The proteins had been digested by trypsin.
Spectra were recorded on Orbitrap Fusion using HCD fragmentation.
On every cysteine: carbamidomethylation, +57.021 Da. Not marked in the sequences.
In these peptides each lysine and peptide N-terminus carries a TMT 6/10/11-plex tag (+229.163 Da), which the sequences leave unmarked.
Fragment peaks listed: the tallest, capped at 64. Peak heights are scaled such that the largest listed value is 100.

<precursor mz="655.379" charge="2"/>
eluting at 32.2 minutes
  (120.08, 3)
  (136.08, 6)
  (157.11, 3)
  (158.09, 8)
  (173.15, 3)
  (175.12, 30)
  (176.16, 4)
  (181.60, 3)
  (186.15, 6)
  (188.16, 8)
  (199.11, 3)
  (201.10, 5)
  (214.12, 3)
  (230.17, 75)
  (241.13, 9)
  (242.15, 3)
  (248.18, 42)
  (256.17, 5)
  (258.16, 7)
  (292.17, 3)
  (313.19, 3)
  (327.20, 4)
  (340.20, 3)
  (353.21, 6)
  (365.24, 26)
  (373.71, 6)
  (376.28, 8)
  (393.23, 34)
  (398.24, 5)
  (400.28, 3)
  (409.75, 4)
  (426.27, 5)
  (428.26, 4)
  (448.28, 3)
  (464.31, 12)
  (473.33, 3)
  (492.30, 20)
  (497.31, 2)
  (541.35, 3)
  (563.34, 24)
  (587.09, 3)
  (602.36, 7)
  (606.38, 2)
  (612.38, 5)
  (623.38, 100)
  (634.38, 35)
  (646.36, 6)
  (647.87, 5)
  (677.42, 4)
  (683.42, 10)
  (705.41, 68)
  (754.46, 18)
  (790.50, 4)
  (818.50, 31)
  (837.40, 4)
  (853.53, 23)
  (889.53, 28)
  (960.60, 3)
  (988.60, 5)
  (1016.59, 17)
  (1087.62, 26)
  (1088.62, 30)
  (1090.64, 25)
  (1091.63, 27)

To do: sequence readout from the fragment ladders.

The precursor is at m/z 655.379, its charge is 2+, and its neutral mass is 1308.743 Da.

b ladder, read from the N-terminal end, beginning with a proton (1.007):
b1 393.23: +392.22 = Y with the terminal +229.16
b2 492.30: +99.07 = V
b3 563.34: +71.04 = A
b4 634.38: +71.04 = A
b5 705.41: +71.03 = A
b6 818.50: +113.09 = L/I
b7 889.53: +71.03 = A
b8 988.60: +99.07 = V
Step from the final b ion to the whole peptide (MH+ - H2O): 303.14 = possibly M(+15.99) + R

So far the sequence reads YVAAALAV[303.14 Da], with masses in place of the unread parts. Leu and Ile weigh the same, so both are written L.

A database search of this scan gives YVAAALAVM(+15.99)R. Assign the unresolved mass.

M(+15.99)R weighs 303.137, for the gap of 303.14.
Calculated mass 1308.743 Da; observed 1308.743 Da.

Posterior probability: 99%
Fragment matches:
136.08: immonium Y
157.11: y(1)-H2O
158.09: y(1)-NH3
175.12: y(1)
214.12: int. AAA
230.17: tag ion
242.15: int. VAA
256.17: int. AAL
258.16: y(2)-CH4SO
313.19: int. VAAA
327.20: int. AAAL
365.24: a(1)
393.23: b(1)
428.26: y(4)-CH4SO
464.31: a(2)
492.30: b(2)
541.35: y(5)-CH4SO
563.34: b(3)
606.38: a(4)
612.38: y(6)-CH4SO
623.38: precursor-CH4SO 2+
634.38: b(4)
677.42: a(5)
683.42: y(7)-CH4SO
705.41: b(5)
754.46: y(8)-CH4SO
790.50: a(6)
818.50: b(6)
853.53: y(9)-CH4SO
889.53: b(7)
960.60: a(8)
988.60: b(8)